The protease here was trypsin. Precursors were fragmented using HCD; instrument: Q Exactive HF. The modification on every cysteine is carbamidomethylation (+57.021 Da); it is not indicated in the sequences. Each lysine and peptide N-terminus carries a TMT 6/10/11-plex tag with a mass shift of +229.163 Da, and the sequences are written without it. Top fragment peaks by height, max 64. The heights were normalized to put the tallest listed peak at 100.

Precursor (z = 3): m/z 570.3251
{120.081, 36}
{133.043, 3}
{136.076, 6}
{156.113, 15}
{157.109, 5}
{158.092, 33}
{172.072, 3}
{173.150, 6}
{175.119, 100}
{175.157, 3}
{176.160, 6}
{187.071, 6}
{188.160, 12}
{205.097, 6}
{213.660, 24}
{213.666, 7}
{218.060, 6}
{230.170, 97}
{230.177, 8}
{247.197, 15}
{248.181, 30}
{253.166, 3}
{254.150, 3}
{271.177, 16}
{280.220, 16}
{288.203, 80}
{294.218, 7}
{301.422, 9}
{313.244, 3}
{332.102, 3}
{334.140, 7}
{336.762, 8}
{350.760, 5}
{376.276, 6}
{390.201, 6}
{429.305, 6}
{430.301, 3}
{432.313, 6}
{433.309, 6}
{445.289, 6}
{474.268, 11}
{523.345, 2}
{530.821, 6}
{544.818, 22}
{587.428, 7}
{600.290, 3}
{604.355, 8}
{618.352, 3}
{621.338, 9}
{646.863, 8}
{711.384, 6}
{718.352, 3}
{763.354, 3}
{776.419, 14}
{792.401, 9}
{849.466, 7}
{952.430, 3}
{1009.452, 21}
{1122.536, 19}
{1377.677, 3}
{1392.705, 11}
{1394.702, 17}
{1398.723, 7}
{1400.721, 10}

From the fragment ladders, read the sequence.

Precursor m/z = 570.3251, charge = 3+, neutral mass = 1707.953 Da.

The y ladder begins at 19.018 (water plus a proton) and is read from the C-terminus:
y1 175.119: +156.101 = R
y2 288.203: +113.084 = L/I
y(n) 474.268: +186.065 = possibly W, or A + D, or E + G (order not shown)
y(n) 621.338: +147.070 = F
y(n) 792.401: +171.063 = possibly G + N (order not shown)
y(n) 952.430: +160.029 = C(+57.02)
y(n) 1009.452: +57.022 = G
y(n) 1122.536: +113.084 = L/I
Step from the final y ion to the whole peptide (MH+): 586.42 = K(+229.16) with the terminal +229.16

Sequence with mass gaps: KLGC(171.063 Da)F(186.065 Da)LR. L is written for L/I.

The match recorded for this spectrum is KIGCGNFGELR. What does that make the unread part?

- GN: calculated 171.064, observed 171.063
- GE: calculated 186.064, observed 186.065
Peptide mass: 1707.950 Da (calculated).

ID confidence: secure
Annotated peaks:
Imm-F 120.08
Imm-C(cam) 133.04
y1-H2O 157.11
y1-NH3 158.09
int GN 172.07
y1 175.12
int GE 187.07
int FG 205.10
int GC 218.06
tag ion 230.17
y2-NH3 271.18
y2 288.20
b1^2 294.22
int CGN 332.10
int FGE 334.14
b2^2 350.76
y4 474.27
b6^2 544.82
b1 587.43
b7^2 618.35
y5 621.34
b8^2 646.86
b9^2 711.38
y6-NH3 718.35
y7 792.40
y8 952.43
y9 1009.45
y10 1122.54